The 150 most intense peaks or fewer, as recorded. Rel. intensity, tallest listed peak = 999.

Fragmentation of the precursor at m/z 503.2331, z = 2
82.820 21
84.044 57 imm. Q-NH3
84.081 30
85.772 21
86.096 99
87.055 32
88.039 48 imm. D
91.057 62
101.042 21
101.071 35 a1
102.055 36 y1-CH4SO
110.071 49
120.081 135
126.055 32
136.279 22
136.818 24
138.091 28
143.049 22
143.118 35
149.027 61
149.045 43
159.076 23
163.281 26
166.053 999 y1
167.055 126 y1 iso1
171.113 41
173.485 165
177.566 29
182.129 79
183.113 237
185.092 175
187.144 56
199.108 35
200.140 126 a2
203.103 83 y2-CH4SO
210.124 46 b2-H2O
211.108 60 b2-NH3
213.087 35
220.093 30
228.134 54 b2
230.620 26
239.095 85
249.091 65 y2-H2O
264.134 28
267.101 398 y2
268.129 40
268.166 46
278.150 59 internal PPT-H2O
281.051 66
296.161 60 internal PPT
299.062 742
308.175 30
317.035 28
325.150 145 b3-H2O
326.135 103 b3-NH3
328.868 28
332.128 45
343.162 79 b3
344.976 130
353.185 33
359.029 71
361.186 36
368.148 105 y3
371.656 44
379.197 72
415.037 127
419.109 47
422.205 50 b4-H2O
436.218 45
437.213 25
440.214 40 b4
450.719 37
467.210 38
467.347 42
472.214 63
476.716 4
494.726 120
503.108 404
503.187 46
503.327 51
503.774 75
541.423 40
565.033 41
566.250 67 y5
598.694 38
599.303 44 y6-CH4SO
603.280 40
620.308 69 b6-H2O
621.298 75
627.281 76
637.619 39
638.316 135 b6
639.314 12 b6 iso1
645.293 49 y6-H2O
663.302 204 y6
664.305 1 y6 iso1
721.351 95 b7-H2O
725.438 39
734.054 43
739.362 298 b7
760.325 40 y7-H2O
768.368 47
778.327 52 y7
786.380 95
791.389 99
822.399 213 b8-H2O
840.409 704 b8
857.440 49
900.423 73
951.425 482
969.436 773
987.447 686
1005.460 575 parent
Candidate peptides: {"QVDPPTTTM(ox)": 0.99}
Theoretical neutral mass: 1004.4485 Da; Precursor mass error: +3.2 ppm; Share of listed intensity explained: 43%; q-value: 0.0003; Protein match: GPI ethanolamine phosphate transferase 3, catalytic subunit (PIGO, Q8TEQ8); Protein positions: 124-132; Organism: Homo sapiens; Observed mass: 1004.452 Da; Stretches of unproven order: Q1-V2, P5-T6

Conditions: Source organism: Homo sapiens. Which protease was used? None; the peptides were measured undigested. The mass spectrometer used for acquisition was Orbitrap Fusion.